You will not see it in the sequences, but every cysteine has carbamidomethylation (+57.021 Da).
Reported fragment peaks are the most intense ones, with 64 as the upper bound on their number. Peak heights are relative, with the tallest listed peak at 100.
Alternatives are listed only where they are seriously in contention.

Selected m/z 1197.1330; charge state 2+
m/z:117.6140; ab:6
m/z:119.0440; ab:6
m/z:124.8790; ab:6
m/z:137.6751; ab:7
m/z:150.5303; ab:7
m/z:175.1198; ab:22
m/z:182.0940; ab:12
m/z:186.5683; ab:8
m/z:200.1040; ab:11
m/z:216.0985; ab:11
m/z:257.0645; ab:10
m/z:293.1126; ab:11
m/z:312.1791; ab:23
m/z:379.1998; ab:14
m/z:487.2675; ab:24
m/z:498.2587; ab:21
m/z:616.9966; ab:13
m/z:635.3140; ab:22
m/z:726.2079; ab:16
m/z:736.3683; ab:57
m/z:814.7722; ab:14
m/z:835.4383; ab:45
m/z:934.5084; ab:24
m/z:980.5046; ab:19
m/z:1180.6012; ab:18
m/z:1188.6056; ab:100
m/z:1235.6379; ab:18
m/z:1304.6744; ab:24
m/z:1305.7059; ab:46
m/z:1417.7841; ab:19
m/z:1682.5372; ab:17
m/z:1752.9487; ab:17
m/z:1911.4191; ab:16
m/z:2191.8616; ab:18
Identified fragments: 175.1198 = y1, 182.0940 = b2-18, 200.1040 = b2, 216.0985 = internal NT, 312.1791 = y2, 498.2587 = y3, 635.3140 = y4, 736.3683 = y5, 835.4383 = y6, 934.5084 = y7, 1188.6056 = precursor-17(2+), 1417.7841 = y11
Proposed sequence: QALTEFNTAIQEIVVTHWHR
Chance of being right: 0.99
Calculated mass: 2392.2288 Da
Precursor mass error: +9.5 ppm
Matched intensity: 52%
Cleavages seen: 9 of 19
From protein: Endoribonuclease LACTB2 (LACTB2, Q53H82)
Location: 61-80
Neutral mass: 2392.251 Da
Order taken from the database: Q1-A2, L3-A9, I10-I13

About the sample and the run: This one is from Homo sapiens. The protease here was trypsin. The data were collected using HCD fragmentation.